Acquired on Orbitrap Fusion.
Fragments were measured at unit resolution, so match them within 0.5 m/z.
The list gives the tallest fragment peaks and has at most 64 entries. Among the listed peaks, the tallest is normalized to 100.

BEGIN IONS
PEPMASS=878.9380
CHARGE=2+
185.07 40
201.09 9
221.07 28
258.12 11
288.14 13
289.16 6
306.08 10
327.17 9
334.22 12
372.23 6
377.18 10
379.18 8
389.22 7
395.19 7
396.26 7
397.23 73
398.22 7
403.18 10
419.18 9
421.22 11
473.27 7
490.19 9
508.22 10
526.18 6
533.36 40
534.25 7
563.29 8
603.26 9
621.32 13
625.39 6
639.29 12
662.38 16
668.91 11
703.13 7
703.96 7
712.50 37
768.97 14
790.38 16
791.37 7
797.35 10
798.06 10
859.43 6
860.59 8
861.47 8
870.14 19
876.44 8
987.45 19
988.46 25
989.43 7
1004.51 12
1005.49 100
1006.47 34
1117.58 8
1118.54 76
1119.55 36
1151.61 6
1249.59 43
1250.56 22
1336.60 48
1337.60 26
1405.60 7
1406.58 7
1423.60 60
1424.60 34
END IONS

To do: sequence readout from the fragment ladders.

The precursor, m/z 878.9380 with charge state 2+, has neutral mass 1755.861 Da.

y ions read from the C-terminal end; the starting point is water plus a proton (19.018):
y(n) 185.07: +166.05 = an unassigned stretch
y(n) 397.23: +212.16 = tentatively D + P, or L/I + V, order unknown
y(n) 533.36: +136.13 = an unassigned stretch
y(n) 662.38: +129.02 = E
y(n) 790.38: +128.00 = K/Q
y(n) 1005.49: +215.11 = tentatively K/Q + S, or N + T, order unknown
y(n) 1118.54: +113.05 = L/I
y(n) 1249.59: +131.05 = M
y(n) 1336.60: +87.01 = S
y(n) 1423.60: +87.00 = S
MH+ exceeds the last y ion by 333.27, corresponding to tentatively F + W, or M(+15.99) + W, order unknown

b ladder, read from the N-terminal end, beginning with a proton (1.007):
b2 221.07: +220.06 = tentatively G + Y, order unknown
b3 334.22: +113.15 = L/I
b4 421.22: +87.00 = S
b5 508.22: +87.00 = S
b6 639.29: +131.07 = M

Partial sequence: [220.06]LSSML[215.11](K/Q)E[136.13][212.16][166.05]. Any L could be I.

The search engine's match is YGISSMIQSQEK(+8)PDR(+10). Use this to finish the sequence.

YG accounts for the 220.06 gap (calc. 220.085).
QS accounts for the 215.11 gap (calc. 215.091).
K(+8) accounts for the 136.13 gap (calc. 136.109).
PD accounts for the 212.16 gap (calc. 212.080).
R(+10) accounts for the 166.05 gap (calc. 166.109).
The peptide's calculated mass is 1755.858 Da.

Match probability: 0.99
Identified fragments: 185.07 -> y1, 221.07 -> b2, 306.08 -> a3, 334.22 -> b3, 379.18 -> y3-H2O, 397.23 -> y3, 398.22 -> y3 iso1, 403.18 -> b4-H2O, 421.22 -> b4, 490.19 -> b5-H2O, 508.22 -> b5, 533.36 -> y4, 534.25 -> y4 iso1, 621.32 -> b6-H2O, 625.39 -> y10^2, 639.29 -> b6, 662.38 -> y5, 668.91 -> y11^2, 712.50 -> y12^2, 768.97 -> y13^2, 790.38 -> y6, 791.37 -> y6 iso1, 797.35 -> y14^2, 859.43 -> y7-H2O, 870.14 -> prec-H2O^2, 987.45 -> y8-H2O, 988.46 -> y8-NH3, 989.43 -> y8-NH3 iso1, 1005.49 -> y8, 1006.47 -> y8 iso1, 1118.54 -> y9, 1119.55 -> y9 iso1, 1249.59 -> y10, 1250.56 -> y10 iso1, 1336.60 -> y11, 1337.60 -> y11 iso1, 1405.60 -> y12-H2O, 1423.60 -> y12, 1424.60 -> y12 iso1